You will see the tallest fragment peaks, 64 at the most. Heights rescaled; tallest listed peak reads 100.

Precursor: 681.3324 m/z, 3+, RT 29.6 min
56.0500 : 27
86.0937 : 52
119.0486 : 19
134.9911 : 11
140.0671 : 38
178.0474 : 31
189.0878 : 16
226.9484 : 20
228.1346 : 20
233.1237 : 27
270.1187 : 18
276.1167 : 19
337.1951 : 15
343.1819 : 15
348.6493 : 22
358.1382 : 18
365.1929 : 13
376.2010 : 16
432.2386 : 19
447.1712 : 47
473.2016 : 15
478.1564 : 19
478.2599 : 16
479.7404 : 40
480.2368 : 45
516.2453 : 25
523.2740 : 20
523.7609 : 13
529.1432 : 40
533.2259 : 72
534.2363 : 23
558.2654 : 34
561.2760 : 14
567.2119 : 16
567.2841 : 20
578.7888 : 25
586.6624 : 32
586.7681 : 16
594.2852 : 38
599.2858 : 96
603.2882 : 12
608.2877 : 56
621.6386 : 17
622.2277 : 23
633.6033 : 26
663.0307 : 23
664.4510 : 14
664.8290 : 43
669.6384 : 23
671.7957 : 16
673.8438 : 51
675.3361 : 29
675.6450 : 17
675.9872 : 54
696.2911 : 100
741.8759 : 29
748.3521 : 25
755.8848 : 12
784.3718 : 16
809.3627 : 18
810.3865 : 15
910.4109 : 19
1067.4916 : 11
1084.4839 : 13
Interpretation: GVAHQHTGGLSSTLYGEDGR (tentative, 60%); or GVAHQHTGGISSTLYGEDGR (doubtful, 25%)
Leucine and isoleucine cannot be told apart here.
Measured neutral mass: 2040.975 Da
Fragment assignments (best match):
696.2911,y6
599.2858,y11(2+)
533.2259,y5
608.2877,b13-18(2+)
86.0937,imm. L/I
673.8438,b14(2+)
664.8290,b14-18(2+)
479.7404,b10(2+)
558.2654,b12-17(2+)
675.3361,precursor-18(3+)
534.2363,y10-17(2+)
348.6493,y6(2+)
228.1346,b3
276.1167,internal-SST
910.4109,y8
809.3627,y7
675.6450,precursor-17(3+)
189.0878,internal-ST
337.1951,a4
1084.4839,y10
365.1929,b4

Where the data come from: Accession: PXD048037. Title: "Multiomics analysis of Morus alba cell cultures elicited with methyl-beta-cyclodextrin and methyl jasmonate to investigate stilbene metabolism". Source organism: Morus alba. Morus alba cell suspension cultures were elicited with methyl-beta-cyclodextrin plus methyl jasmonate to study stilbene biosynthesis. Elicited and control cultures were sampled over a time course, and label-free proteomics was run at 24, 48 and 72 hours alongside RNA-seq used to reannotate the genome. Sample details: material: suspension culture cells; extract: total protein, phenol extraction, tryptic digest. The protein sample was treated with trypsin for digestion. Fragmentation by CID; spectra measured on 6550 iFunnel Q-TOF LC/MS.